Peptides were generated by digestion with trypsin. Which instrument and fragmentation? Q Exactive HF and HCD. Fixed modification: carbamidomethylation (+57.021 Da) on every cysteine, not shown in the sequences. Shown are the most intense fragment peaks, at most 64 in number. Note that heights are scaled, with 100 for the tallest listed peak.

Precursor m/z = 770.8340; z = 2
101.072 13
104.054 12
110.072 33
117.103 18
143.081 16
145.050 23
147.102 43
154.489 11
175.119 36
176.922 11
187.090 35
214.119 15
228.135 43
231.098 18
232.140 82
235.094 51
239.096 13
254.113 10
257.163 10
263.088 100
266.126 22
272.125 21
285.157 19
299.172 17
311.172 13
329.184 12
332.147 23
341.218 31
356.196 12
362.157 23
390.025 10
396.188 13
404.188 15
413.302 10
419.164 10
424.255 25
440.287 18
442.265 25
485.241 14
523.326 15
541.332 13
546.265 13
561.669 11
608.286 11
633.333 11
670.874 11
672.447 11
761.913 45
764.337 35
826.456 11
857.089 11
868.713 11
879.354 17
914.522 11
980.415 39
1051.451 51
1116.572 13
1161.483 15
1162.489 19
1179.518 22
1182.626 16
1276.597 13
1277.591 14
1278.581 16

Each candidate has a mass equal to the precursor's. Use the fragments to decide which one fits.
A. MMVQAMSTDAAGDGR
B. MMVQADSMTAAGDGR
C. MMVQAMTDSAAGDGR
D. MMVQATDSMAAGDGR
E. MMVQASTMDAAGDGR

D, namely MMVQATDSMAAGDGR.

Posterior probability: 0.99
Fragment annotation:
y1 175.119
y2 232.140
y4 404.188
y6 546.265
y8 764.337
y9 879.354
y10 980.415
y11 1051.451
y12 1179.518
y13 1278.581
b2 263.088
b3 362.157
y12-H2O 1161.483
y12-NH3 1162.489
a2 235.094
int(VQA) 299.172
Imm-Q 101.072
Imm-M 104.054